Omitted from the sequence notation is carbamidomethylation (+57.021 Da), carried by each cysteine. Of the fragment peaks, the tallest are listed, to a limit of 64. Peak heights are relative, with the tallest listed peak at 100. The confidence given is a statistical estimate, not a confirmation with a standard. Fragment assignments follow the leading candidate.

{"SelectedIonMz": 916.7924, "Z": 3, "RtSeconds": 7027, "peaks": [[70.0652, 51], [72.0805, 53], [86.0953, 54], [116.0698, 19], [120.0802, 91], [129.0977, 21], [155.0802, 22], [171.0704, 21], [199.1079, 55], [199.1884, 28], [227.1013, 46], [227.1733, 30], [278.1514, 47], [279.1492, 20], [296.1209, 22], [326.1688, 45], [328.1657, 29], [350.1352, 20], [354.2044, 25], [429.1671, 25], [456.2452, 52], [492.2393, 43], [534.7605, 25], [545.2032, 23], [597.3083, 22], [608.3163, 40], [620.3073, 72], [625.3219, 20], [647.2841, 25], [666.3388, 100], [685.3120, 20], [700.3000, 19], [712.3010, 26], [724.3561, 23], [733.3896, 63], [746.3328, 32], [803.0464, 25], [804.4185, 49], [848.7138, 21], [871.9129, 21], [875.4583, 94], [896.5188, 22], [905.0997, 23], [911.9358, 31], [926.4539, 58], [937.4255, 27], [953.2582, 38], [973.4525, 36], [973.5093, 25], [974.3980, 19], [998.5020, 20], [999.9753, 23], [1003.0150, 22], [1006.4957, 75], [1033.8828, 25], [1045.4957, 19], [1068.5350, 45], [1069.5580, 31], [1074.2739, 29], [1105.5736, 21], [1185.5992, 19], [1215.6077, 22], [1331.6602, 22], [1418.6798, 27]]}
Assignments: {"y2": 278.1514, "y4": 492.2393, "y5": 620.3073, "y6": 733.3896, "y7": 804.4185, "y8": 875.4583, "y9": 1006.4957, "y10": 1105.5736, "y12": 1331.6602, "y12++": 666.3388, "y17++": 911.9358, "b2": 227.1733, "b4": 456.2452, "b8": 926.4539, "b10": 1068.5350, "b11": 1215.6077, "int PE-CO": 199.1079, "int PE": 227.1013, "int PEV": 326.1688, "int FSD": 350.1352, "imm(P)": 70.0652, "imm(V)": 72.0805, "imm(L/I)": 86.0953, "imm(F)": 120.0802}
Leading candidate: ILNDPELMAAFSDPEVMAALQDVMK
Conf.: 0.90
Mods: none
Calculated monoisotopic mass: 2747.3220 Da
Precursor error: +12.1 ppm
Cleavages seen: 14 of 24
Protein: Hsc70-interacting protein (L484_018995, W9QUF2)
Location: 330-354
Measured neutral mass: 2747.355 Da
Residues the ladder does not order: N3-D4, P5-M8, S12-D13, P14-E15, D22-V23, M24-K25

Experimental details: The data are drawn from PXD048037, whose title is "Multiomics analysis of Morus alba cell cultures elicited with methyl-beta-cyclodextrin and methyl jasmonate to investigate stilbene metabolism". The sample under study is from Morus alba. Sample conditions: material: suspension culture cells; extract: total protein, phenol extraction, tryptic digest. The proteins underwent trypsin digestion. Instrument used: 6550 iFunnel Q-TOF LC/MS. Fragmentation used: CID.